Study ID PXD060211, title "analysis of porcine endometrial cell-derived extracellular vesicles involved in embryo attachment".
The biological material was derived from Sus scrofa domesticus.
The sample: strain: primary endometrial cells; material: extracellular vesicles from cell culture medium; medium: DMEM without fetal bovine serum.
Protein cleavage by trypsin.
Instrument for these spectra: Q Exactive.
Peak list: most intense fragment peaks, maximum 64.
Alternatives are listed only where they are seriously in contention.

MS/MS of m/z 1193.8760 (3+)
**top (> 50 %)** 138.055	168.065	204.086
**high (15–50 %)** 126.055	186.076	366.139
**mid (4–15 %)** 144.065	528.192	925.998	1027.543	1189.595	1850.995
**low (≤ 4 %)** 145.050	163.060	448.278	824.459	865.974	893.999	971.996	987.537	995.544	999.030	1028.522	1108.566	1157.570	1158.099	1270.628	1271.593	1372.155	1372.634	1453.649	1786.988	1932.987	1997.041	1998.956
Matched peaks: none
Likeliest peptide: no peptide assigned
Observed mass: 3578.606 Da